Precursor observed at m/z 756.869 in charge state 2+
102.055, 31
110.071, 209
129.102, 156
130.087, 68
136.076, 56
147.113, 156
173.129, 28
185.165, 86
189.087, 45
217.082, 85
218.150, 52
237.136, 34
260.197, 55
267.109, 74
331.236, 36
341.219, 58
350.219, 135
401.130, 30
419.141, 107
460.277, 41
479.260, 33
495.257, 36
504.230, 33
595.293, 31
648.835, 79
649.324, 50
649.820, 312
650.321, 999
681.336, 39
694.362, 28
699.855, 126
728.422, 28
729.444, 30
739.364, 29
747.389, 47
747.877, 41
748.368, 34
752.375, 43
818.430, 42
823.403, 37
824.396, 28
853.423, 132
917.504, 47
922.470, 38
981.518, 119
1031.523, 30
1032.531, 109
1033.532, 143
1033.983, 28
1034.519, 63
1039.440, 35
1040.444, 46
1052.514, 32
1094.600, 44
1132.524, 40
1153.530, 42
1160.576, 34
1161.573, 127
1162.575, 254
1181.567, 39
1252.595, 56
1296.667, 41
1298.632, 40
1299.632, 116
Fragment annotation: 102.055 [immonium E], 129.102 [y1-H2O], 130.087 [y1-NH3], 136.076 [immonium Y], 147.113 [y1], 189.087 [a2], 217.082 [b2], 218.150 [y2], 401.130 [b4-H2O], 419.141 [b4], 495.257 [y4], 648.835 [y11^2], 681.336 [y5], 752.375 [y6], 853.423 [y7], 981.518 [y8], 1094.600 [y9], 1132.524 [b10], 1296.667 [y11]
ID: SESDIKTAWNYAK - firm
Molecular formula: C67H101N17O23
Theoretical neutral mass: 1511.7256 Da
Intensity explained: 26%
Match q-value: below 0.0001
Source protein: Formate-dependent phosphoribosylglycinamide formyltransferase (purT, Q6M0Z5)
Location: 168-180
Species: Methanococcus maripaludis
Order taken from the database: S1-E2, S3-D4
Probable second peptide in the scan: IVHEDVEVEEALK [z=2] - 260.197 [y2], 331.236 [y3], 350.219 [b3], 460.277 [y4], 479.260 [b4], 1031.523 [y9], 1160.576 [y10]

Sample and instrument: Species listed for the study: Nitratidesulfovibrio vulgaris str. Hildenborough and Methanococcus maripaludis S2. Sample details: treatment: monoculture; material: whole cells; medium: CCMA medium, anaerobic, 37 °C; time: stationary phase. Proteolytic enzyme: trypsin. Peptides were fragmented with HCD and the spectra were recorded on Orbitrap Exploris 480.